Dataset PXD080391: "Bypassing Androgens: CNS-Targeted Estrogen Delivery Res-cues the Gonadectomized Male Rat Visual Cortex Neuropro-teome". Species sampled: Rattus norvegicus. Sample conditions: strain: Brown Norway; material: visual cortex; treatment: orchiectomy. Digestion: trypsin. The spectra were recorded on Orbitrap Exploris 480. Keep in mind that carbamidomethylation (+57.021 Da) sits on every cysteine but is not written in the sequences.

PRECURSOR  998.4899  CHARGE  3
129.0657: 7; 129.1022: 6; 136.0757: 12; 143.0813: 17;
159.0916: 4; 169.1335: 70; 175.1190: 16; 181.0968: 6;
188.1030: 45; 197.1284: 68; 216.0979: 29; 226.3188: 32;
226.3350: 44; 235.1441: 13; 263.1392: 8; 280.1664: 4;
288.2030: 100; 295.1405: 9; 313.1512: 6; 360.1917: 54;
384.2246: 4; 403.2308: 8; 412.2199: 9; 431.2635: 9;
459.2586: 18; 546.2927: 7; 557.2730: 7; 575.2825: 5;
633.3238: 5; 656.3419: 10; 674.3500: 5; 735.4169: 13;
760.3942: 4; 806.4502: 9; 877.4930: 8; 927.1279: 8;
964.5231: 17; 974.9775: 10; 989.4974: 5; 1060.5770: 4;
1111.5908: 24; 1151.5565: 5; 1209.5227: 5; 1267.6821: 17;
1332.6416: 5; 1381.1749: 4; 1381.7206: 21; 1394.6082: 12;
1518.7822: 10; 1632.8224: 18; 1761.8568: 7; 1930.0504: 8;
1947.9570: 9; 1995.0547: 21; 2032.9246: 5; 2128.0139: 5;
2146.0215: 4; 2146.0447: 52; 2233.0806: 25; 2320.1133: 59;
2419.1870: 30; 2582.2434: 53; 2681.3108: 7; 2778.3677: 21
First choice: NTPVYVSSPTWENHNGVFSAAGFKDIR
Reliability: near certain
Other candidates: none found
Mods: none; Elemental formula: C135H197N37O41; Monoisotopic mass: 2992.4468 Da; Precursor error: +0.4 ppm; Matched intensity: 83%; Cleavages seen: 21 of 26; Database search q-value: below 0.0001; Protein match: Aspartate aminotransferase, cytoplasmic (Got1, P13221); Residues: 131-157; Order taken from the database: N1-T2, P9-T10, G16-V17, G22-K24
Matched peaks:
129.0657: 7 int(AG); 129.1022: 6 unknown; 136.0757: 12 immonium Y; 143.0813: 17 int(AA);
159.0916: 4 immonium W; 169.1335: 70 int(PV-CO); 175.1190: 16 y1; 181.0968: 6 unknown;
188.1030: 45 a2; 197.1284: 68 int(PV); 216.0979: 29 b2; 226.3188: 32 unknown;
226.3350: 44 unknown; 235.1441: 13 int(VY-CO); 263.1392: 8 int(VY); 280.1664: 4 unknown;
288.2030: 100 y2; 295.1405: 9 b3-H2O; 313.1512: 6 b3; 360.1917: 54 int(PVY);
384.2246: 4 a4; 403.2308: 8 y3; 412.2199: 9 b4; 431.2635: 9 unknown;
459.2586: 18 int(PVYV); 546.2927: 7 int(PVYVS); 557.2730: 7 b5-H2O; 575.2825: 5 b5;
633.3238: 5 int(PVYVSS); 656.3419: 10 b6-H2O; 674.3500: 5 b6; 735.4169: 13 y6;
760.3942: 4 unknown; 806.4502: 9 y7; 877.4930: 8 y8; 927.1279: 8 unknown;
964.5231: 17 y9; 974.9775: 10 unknown; 989.4974: 5 unknown; 1060.5770: 4 unknown;
1111.5908: 24 y10; 1151.5565: 5 y21-H2O^2; 1209.5227: 5 unknown; 1267.6821: 17 y12;
1332.6416: 5 y24-NH3^2; 1381.1749: 4 y25-NH3^2; 1381.7206: 21 y13; 1394.6082: 12 unknown;
1518.7822: 10 y14; 1632.8224: 18 y15; 1761.8568: 7 y16; 1930.0504: 8 unknown;
1947.9570: 9 y17; 1995.0547: 21 unknown; 2032.9246: 5 unknown; 2128.0139: 5 unknown;
2146.0215: 4 unknown; 2146.0447: 52 y19; 2233.0806: 25 y20; 2320.1133: 59 y21;
2419.1870: 30 y22; 2582.2434: 53 y23; 2681.3108: 7 y24; 2778.3677: 21 y25